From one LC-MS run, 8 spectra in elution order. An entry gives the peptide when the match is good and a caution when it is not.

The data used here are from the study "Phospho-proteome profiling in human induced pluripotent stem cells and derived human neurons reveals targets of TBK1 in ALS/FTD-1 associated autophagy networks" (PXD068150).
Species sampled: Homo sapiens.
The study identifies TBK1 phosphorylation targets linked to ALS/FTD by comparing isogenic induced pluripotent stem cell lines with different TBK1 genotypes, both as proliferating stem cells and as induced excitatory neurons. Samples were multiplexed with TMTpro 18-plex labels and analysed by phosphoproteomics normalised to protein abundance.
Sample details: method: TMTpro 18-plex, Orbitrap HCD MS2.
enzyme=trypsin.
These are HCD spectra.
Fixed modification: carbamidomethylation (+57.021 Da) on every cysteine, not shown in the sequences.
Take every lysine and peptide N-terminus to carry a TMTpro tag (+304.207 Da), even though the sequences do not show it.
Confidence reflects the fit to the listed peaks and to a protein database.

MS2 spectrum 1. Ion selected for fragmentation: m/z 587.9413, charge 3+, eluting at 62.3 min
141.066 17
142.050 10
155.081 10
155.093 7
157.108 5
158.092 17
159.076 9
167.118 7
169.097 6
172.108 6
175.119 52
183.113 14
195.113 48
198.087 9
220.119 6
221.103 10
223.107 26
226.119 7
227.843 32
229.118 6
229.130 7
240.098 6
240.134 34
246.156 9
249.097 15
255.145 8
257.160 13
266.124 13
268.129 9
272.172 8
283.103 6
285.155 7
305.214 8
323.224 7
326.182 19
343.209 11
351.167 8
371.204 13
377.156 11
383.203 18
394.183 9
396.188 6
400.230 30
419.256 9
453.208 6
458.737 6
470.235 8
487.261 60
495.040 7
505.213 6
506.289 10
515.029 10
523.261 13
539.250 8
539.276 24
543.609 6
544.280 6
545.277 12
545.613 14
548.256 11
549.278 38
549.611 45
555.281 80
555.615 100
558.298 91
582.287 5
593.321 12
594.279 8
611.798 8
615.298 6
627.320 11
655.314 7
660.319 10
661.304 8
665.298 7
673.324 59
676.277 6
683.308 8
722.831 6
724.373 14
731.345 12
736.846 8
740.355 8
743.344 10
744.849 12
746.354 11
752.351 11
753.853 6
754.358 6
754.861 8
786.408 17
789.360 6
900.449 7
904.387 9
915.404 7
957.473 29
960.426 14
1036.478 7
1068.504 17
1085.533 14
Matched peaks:
  175.119 y1
  272.172 y2
  371.204 y6++
  419.256 b1
  506.289 b2
  593.321 b3
  157.108 y1-H2O
  158.092 y1-NH3
  255.145 y2-NH3
  627.320 y5-NH3
  724.373 y6-NH3
  555.281 p-H3PO4+++
  305.214 tag ion
  555.615 p-H3PO4+++ 13C
Peptide: NSSSSSS[Phospho]PSERPR
Probability correct: 0.30
Other possibilities: NSSS[Phospho]SSSPSERPR, probability 0.25; NSSSS[Phospho]SSPSERPR, probability 0.20; NSSSSS[Phospho]SPSERPR, probability 0.10
The fragments leave the site open.

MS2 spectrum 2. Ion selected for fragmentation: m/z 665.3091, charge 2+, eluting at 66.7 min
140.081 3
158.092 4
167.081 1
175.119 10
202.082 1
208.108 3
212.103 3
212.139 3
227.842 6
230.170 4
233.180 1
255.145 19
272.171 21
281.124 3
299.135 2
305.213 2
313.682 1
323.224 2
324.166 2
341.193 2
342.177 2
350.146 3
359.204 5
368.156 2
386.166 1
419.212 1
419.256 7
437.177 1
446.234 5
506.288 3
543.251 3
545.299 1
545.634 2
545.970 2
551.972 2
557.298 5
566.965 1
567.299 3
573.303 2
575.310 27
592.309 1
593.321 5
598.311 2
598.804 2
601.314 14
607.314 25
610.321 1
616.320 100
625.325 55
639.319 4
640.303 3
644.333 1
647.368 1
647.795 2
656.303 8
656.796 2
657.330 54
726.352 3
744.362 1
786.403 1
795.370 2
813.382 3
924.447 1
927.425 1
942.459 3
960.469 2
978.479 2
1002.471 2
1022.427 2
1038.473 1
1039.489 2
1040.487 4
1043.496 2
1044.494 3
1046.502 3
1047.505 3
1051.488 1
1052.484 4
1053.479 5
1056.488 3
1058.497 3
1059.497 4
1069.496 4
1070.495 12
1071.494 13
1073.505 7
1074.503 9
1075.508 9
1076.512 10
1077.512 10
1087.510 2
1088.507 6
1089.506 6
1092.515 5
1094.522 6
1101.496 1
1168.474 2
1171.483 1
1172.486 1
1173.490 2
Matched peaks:
  175.119 y1
  272.171 y2
  359.204 y3
  446.234 y4
  657.330 y6
  419.256 b1
  506.288 b2
  158.092 y1-NH3
  255.145 y2-NH3
  341.193 y3-H2O
  342.177 y3-NH3
  543.251 y5-NH3
  639.319 y6-H2O
  640.303 y6-NH3
  726.352 y7-H3PO4
  813.382 y8-H3PO4
  575.310 b3-H3PO4
  786.403 b5-H3PO4
  960.469 b7-H3PO4
  616.320 p-H3PO4++
  656.303 p-H2O++
  656.796 p-NH3++
  202.082 int NS
  212.103 int PN
  281.124 int PNS-H2O
  299.135 int PNS
  386.166 int PNSS
  305.213 tag ion
Peptide: NSS[Phospho]PNSSPR
Probability correct: 0.95

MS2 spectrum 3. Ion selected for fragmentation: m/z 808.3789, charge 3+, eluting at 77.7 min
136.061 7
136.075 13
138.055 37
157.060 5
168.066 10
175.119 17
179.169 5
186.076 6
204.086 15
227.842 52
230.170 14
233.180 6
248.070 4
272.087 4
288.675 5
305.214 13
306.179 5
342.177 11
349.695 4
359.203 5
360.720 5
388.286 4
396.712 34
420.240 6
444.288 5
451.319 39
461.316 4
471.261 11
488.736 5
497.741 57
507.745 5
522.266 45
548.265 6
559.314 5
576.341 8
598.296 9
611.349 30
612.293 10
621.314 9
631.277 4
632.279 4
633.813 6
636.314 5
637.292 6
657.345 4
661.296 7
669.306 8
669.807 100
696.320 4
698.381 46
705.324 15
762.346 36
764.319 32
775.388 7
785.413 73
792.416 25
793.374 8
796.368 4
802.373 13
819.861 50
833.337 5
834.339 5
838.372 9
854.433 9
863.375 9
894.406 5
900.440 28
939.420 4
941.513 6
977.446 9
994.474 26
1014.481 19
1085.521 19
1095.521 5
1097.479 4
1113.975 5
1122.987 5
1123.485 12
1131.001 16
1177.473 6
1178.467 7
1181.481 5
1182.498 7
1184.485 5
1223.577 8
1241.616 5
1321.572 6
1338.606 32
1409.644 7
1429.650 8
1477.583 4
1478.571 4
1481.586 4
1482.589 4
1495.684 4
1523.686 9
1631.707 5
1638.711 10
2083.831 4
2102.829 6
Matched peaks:
  451.319 y1
  611.349 y2
  306.179 y2++
  698.381 y3
  349.695 y3++
  785.413 y4
  900.440 y5
  1014.481 y6
  507.745 y6++
  1085.521 y7
  1429.650 y10
  1631.707 y12
  461.316 b1
  576.341 b2
  288.675 b2++
  792.416 b4
  396.712 b4++
  994.474 b6
  497.741 b6++
  1095.521 b7
  548.265 b7++
  1223.577 b8
  612.293 b8++
  1338.606 b9
  669.807 b9++
  1409.644 b10
  705.324 b10++
  1523.686 b11
  762.346 b11++
  1638.711 b12
  819.861 b12++
  863.375 b13++
  559.314 b2-NH3
  775.388 b4-NH3
  977.446 b6-NH3
  488.736 b6-H2O++
  1321.572 b9-NH3
  661.296 b9-NH3++
  696.320 b10-H2O++
  1495.684 a11
  802.373 p-H2O+++
  248.070 int SC
  305.214 tag ion
Peptide: RDTDSDTQDANDSSCK
Probability correct: 0.99

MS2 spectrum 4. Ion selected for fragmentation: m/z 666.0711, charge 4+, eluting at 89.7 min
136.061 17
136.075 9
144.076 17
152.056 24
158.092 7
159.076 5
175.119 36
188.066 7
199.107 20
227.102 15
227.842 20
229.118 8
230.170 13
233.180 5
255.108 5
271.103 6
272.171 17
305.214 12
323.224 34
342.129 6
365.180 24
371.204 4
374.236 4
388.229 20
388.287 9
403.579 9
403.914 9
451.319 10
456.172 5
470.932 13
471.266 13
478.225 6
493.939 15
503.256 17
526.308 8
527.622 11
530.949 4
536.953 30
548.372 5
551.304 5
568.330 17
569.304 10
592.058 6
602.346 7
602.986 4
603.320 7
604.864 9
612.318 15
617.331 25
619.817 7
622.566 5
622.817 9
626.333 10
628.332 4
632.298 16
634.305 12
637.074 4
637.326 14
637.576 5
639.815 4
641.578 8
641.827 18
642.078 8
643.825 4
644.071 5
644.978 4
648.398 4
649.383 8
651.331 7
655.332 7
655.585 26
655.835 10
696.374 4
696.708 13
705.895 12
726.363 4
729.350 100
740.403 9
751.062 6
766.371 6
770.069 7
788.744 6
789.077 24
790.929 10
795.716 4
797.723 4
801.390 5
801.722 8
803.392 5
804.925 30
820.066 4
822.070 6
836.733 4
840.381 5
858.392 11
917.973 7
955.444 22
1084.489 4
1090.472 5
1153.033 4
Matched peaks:
  175.119 y1
  388.229 y3
  503.256 y4
  632.298 y5
  729.350 y6
  365.180 y6++
  858.392 y7
  955.444 y8
  478.225 y8++
  1084.489 y9
  604.864 b5++
  403.579 b5+++
  705.895 b7++
  470.932 b7+++
  644.978 b11+++
  158.092 y1-NH3
  371.204 y3-NH3
  840.381 y7-H2O
  740.403 b8-H3PO4++
  804.925 b9-H3PO4++
  917.973 b11-H3PO4++
  641.578 p-H3PO4++++
  342.129 int PED
  456.172 int PEDN
  305.214 tag ion
  403.914 b5+++ 13C
  471.266 b7+++ 13C
  641.827 p-H3PO4++++ 13C
  642.078 p-H3PO4++++ 13C2
Peptide: RKAEDSDS[Phospho]EPEPEDNVR
Probability correct: 0.95
Other possibilities: RKAEDS[Phospho]DSEPEPEDNVR, probability 0.05
The fragments leave the site open.

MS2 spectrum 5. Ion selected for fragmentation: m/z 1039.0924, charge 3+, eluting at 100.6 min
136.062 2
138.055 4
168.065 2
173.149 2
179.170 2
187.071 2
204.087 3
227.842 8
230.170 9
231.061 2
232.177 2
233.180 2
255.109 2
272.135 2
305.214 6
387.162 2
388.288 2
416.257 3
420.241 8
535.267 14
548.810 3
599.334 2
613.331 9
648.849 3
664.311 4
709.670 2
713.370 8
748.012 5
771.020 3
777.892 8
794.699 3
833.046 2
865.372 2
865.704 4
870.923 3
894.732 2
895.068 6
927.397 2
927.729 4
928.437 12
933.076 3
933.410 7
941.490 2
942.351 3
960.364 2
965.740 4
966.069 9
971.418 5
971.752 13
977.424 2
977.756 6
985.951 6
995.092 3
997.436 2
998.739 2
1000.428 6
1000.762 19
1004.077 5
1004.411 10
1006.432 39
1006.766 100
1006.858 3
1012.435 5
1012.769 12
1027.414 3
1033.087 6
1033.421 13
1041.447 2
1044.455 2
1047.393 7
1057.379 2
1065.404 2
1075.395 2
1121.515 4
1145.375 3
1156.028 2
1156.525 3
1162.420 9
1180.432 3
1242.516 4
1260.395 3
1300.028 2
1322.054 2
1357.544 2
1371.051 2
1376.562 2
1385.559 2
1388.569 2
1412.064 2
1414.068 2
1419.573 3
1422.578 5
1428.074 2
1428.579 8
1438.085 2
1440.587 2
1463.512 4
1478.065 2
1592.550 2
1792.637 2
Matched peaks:
  1145.375 y10
  1260.395 y11
  420.241 b1
  535.267 b2
  664.311 b3
  548.810 b4++
  613.331 b5++
  648.849 b6++
  713.370 b7++
  777.892 b8++
  870.923 b10++
  928.437 b11++
  985.951 b12++
  1121.515 b14++
  1047.393 y10-H3PO4
  1162.420 y11-H3PO4
  1463.512 y14-H3PO4
  1592.550 y15-H3PO4
  1792.637 y17-H3PO4
  1156.028 b15-H3PO4++
  1006.432 p-H3PO4+++
  1033.087 p-H2O+++
  1033.421 p-NH3+++
  387.162 int DDR
  305.214 tag ion
  1006.766 p-H3PO4+++ 13C
  1156.525 b15-H3PO4++ 13C
Peptide: DDEKEAEEGEDDRDS[Phospho]ANGEDDS
Probability correct: 0.95

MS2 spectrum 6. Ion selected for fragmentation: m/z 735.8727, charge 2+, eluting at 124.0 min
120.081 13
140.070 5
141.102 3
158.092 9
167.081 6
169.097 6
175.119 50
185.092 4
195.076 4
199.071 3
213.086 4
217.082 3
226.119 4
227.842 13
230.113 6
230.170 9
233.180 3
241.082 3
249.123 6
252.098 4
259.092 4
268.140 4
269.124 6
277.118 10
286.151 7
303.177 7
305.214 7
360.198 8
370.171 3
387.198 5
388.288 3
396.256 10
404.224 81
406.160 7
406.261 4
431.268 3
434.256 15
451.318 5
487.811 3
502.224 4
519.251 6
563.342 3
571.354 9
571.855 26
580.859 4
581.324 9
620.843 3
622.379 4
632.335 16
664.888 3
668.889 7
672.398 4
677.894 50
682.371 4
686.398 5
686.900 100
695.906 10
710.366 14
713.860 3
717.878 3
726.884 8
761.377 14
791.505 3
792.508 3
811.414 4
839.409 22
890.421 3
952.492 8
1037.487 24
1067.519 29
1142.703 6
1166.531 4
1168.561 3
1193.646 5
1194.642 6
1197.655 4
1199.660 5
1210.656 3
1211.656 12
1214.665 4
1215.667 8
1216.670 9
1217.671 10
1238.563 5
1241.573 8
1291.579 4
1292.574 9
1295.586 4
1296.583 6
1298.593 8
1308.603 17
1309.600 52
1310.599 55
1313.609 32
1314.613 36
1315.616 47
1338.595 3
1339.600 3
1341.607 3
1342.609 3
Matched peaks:
  175.119 y1
  303.177 y2
  404.224 y3
  519.251 y4
  632.335 y5
  761.377 y6
  890.421 y7
  1037.487 y8
  434.256 b1
  581.324 b2
  710.366 b3
  839.409 b4
  952.492 b5
  1067.519 b6
  1168.561 b7
  158.092 y1-NH3
  286.151 y2-NH3
  387.198 y3-NH3
  502.224 y4-NH3
  406.261 a1
  682.371 a3
  811.414 a4
  406.160 int FEE
  120.081 F immonium
  305.214 tag ion
Peptide: EFEELDTQR
Probability correct: 0.99

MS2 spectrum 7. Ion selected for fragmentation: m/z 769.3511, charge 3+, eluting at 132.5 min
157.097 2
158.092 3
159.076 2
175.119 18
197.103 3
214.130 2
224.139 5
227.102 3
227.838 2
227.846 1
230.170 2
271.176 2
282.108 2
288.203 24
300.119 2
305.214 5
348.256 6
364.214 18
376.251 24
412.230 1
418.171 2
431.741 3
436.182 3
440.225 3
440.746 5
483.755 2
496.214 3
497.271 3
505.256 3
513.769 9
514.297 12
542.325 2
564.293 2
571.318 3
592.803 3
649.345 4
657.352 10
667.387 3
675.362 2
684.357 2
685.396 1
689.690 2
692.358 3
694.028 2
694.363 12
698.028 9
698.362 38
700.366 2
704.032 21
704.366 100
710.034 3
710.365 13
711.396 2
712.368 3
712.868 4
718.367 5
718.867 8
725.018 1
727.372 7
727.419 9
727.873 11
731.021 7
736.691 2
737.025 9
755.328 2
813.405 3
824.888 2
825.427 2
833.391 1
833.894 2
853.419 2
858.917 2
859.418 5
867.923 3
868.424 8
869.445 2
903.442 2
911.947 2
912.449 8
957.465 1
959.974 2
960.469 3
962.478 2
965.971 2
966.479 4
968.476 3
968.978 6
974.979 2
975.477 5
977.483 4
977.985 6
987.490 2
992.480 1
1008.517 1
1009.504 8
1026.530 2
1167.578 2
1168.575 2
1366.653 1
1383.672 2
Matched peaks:
  175.119 y1
  288.203 y2
  514.297 y4
  727.419 y6
  364.214 y6++
  1026.530 y9
  513.769 y9++
  564.293 y10++
  592.803 y11++
  649.345 y12++
  376.251 b1
  755.328 b4
  158.092 y1-NH3
  271.176 y2-NH3
  497.271 y4-NH3
  825.427 y7-NH3
  912.449 y8-NH3
  1008.517 y9-H2O
  1009.504 y9-NH3
  505.256 y9-NH3++
  1167.578 y11-NH3
  727.372 y14-H3PO4++
  542.325 b3-H3PO4
  657.352 b4-H3PO4
  348.256 a1
  736.691 p-H3PO4+++
  282.108 int PSD-H2O
  300.119 int PSD
  440.225 int GRPE
  305.214 tag ion
  727.873 y14-H3PO4++ 13C
  1168.575 y11-NH3 13C
Peptide: APS[Phospho]DSS[Phospho]LGTPSDGRPELR
Probability correct: 0.55
Other possibilities: APS[Phospho]DS[Phospho]SLGTPSDGRPELR, probability 0.40
The fragments leave the site open.

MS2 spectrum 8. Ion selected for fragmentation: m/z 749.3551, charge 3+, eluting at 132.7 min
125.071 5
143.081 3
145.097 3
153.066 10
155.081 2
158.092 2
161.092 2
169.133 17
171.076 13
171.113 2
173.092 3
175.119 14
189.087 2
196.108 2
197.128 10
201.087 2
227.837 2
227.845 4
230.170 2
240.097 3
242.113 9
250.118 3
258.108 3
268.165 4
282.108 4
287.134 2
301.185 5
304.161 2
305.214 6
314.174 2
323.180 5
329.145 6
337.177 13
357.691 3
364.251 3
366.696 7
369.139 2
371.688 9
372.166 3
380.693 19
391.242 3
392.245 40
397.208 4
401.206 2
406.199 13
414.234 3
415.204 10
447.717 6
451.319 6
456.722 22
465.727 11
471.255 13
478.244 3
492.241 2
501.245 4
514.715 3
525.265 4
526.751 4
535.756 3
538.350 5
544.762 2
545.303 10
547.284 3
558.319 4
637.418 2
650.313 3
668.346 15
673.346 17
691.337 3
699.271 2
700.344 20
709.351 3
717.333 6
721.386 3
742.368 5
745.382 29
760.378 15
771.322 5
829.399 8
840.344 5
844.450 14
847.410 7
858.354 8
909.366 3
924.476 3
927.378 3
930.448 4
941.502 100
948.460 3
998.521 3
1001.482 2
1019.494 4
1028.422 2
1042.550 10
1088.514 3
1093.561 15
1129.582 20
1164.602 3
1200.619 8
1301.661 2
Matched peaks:
  175.119 y1
  304.161 y2
  545.303 y4
  745.382 y6
  844.450 y7
  941.502 y8
  471.255 y8++
  1042.550 y9
  1129.582 y10
  1200.619 y11
  1301.661 y12
  392.245 b1
  771.322 b4
  858.354 b5
  158.092 y1-NH3
  287.134 y2-NH3
  924.476 y8-NH3
  558.319 b3-H3PO4
  673.346 b4-H3PO4
  760.378 b5-H3PO4
  840.344 b5-H2O
  847.410 b6-H3PO4
  927.378 b6-H2O
  948.460 b7-H3PO4
  1028.422 b7-H2O
  1019.494 b8-H3PO4
  364.251 a1
  145.097 int TA-CO
  155.081 int TA-H2O
  161.092 int ST-CO
  169.133 int PV-CO
  171.076 int ST-H2O
  171.113 int VA
  173.092 int TA
  189.087 int ST
  197.128 int PV
  201.087 int AE
  240.097 int EQ-H2O
  258.108 int EQ
  268.165 int PVA
  329.145 int AEQ
  397.208 int PVAE
  525.265 int PVAEQ
  305.214 tag ion
Peptide: SPS[Phospho]DSSTASTPVAEQIER
Probability correct: 0.95